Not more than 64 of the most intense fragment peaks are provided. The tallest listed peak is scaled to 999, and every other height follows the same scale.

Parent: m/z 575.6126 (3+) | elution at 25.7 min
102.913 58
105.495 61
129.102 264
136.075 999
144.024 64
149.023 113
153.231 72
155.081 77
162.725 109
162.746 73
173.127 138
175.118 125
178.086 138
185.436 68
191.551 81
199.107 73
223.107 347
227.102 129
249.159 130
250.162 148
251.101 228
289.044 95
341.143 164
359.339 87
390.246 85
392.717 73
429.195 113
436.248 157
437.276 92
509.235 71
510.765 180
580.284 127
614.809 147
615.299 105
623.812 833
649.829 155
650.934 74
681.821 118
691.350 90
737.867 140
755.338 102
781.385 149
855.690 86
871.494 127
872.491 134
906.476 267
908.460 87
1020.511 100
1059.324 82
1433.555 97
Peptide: YSLDPENPTKSCKSR, probability 0.99
Modified residues: none | Monoisotopic mass: 1723.8199 Da | Error: -2.3 ppm | Source protein: Large ribosomal subunit protein uL22 (RPL17, P18621) | Protein positions: 4-18 | Observed mass: 1723.816 Da | Order taken from the database: L3-D4, P5-E6, P8-K10, S11-C12, K13-S14
Fragment annotation: 175.118 -> y1, 390.246 -> y3, 580.284 -> y5, 906.476 -> y8, 1020.511 -> y9, 510.765 -> y9 2+, 623.812 -> y11 2+, 737.867 -> y13 2+, 781.385 -> y14 2+, 251.101 -> b2, 691.350 -> y6-NH3, 614.809 -> y11-H2O 2+, 615.299 -> y11-NH3 2+, 223.107 -> a2, 199.107 -> internal PT, 227.102 -> internal PE, 341.143 -> internal PEN, 136.075 -> Imm-Y

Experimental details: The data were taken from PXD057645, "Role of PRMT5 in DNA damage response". The specimen is from Homo sapiens. Protease: trypsin. MS instrument: Orbitrap Exploris 240 | fragmentation: HCD.